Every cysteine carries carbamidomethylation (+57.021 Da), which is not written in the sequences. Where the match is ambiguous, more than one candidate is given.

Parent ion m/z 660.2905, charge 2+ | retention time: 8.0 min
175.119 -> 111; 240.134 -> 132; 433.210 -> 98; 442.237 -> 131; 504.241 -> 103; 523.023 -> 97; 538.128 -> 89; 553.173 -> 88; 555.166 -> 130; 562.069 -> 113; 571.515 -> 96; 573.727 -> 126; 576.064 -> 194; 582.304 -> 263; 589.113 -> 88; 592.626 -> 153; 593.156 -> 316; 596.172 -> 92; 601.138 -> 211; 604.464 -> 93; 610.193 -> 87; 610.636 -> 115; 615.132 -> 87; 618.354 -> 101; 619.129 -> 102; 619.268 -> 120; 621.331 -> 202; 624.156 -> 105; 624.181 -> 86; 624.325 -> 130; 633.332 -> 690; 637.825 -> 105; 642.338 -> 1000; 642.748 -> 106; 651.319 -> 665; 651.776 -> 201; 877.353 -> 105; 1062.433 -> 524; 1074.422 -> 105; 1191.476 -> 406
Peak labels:
m/z 175.119: y1
m/z 504.241: y4
m/z 619.268: y5
m/z 877.353: y7
m/z 1062.433: y9
m/z 1191.476: y10
m/z 1074.422: b9
m/z 240.134: b2-H2O
m/z 651.776: parent-NH3(2+)
Likeliest peptide: KEGQEEDEEAR (very high)
Modified residues: none | Bonds covered: 7 of 10 | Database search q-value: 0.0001 | From protein: SKIP/SNW domain-containing protein (TGME49_233190, A0A125YK64) | Position in protein: 395-405 | Protein's organism: Toxoplasma gondii | Residues the ladder does not order: G3-Q4

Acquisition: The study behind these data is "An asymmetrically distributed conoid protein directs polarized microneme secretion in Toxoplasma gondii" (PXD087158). Organism of origin: Toxoplasma gondii ME49. Sample conditions: extract: streptavidin enrichment of biotinylated proteins, in-gel tryptic digest. Proteins were digested with trypsin.